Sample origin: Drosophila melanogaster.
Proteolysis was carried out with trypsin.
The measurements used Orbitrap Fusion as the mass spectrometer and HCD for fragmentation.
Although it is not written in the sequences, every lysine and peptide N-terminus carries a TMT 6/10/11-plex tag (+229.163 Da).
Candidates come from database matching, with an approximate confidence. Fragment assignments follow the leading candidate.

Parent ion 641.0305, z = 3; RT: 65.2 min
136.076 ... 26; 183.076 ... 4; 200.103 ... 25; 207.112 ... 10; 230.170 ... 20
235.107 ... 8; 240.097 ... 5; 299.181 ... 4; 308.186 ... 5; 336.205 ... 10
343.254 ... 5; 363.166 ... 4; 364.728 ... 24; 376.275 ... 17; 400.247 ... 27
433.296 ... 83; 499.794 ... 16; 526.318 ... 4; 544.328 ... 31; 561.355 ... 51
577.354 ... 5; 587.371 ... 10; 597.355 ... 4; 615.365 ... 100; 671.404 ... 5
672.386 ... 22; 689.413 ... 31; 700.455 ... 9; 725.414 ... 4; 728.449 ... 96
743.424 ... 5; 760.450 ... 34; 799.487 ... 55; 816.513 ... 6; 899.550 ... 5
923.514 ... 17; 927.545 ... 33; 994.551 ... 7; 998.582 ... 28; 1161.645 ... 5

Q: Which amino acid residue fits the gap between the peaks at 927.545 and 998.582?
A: The gap amounts to 71.037; the matching residue is alanine (A) at residue mass 71.037.

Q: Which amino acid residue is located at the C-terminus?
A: K = lysine.

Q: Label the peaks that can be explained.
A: y1 +K = 376.275 | y2 +G = 433.296 | y3 +Q = 561.355 | y4 +Q = 689.413 | y5 +A = 760.450 | y6 +Y = 923.514 | y7 +A = 994.551 | b1 +L = 343.254 | b4 +GGS = 544.328 | b5 +A = 615.365 | b6 +L = 728.449 | b7 +A = 799.487 | b8 +Q = 927.545 | b9 +A = 998.582 | b10 +Y = 1161.645 | y4-H2O = 671.404 | y4-NH3 = 672.386 | y5-NH3 = 743.424 | b4-H2O = 526.318 | b5-H2O = 597.355 | a5 = 587.371 | a6 = 700.455 | a8 = 899.550 | internal AQ = 200.103 | internal AY-CO = 207.112 | internal AY = 235.107 | internal QAY = 363.166 | immonium Y = 136.076 | tag ion = 230.170

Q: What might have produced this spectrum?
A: LGGSALAQAYAQQGK
Probability: 0.90

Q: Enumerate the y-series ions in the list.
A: y1, y2, y3, y4, y5, y6 and y7.

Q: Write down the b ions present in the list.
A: b1, b4, b5, b6, b7, b8, b9 and b10.

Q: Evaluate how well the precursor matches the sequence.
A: From the calculated m/z, 641.0351, an error of -7.2 ppm follows.

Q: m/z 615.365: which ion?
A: You are looking at b5 at m/z 615.365, which corresponds to the first 5 residues (LGGSA), charge 1+.